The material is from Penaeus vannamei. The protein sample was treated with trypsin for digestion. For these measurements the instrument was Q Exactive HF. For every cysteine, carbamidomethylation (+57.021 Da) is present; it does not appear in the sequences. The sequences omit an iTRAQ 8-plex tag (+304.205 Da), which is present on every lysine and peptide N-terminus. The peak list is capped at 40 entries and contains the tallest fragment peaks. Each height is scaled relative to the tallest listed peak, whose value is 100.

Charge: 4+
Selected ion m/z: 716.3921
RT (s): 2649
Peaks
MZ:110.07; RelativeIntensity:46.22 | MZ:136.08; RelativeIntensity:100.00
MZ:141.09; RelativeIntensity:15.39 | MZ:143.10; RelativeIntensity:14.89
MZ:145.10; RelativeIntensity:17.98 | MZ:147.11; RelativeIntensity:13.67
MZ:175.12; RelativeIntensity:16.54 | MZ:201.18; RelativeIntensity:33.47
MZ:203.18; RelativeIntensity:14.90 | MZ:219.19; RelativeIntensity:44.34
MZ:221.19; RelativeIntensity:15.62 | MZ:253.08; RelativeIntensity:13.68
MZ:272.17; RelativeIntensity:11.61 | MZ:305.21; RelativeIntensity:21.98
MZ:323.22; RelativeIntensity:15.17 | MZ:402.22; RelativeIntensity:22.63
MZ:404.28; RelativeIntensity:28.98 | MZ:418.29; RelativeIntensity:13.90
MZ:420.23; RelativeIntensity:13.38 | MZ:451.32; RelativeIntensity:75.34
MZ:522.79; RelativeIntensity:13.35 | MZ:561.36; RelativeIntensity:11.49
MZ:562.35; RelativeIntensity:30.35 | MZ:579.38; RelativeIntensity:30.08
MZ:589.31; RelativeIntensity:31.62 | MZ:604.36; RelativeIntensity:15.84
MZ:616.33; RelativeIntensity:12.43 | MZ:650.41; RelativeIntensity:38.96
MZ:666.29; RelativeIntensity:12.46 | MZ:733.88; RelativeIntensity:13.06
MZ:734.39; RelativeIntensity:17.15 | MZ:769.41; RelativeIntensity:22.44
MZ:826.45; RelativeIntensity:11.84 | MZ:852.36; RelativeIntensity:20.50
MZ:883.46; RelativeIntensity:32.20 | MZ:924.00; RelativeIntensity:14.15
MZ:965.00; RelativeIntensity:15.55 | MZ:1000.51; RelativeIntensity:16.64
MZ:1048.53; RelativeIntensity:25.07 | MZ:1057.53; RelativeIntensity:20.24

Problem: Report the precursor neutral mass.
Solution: 2861.539 Da [(m/z − 1.00728) × 4].

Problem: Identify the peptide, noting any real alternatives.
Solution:
#1 VHFDIQVGEHAIDYANVAQK [secure]

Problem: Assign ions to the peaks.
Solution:
imm. H	110.07
imm. Y	136.08
b4 2+	402.22
b1	404.28
y1	451.32
b6 2+	522.79
y2-H2O	561.36
y2-NH3	562.35
y2	579.38
b13 3+	589.31
y3	650.41
b10 2+	733.88
b10 2+ M+1	734.39
b11 2+	769.41
b13 2+	883.46
b14 2+	965.00
b15 2+	1000.51
b16-H2O 2+	1048.53
b16 2+	1057.53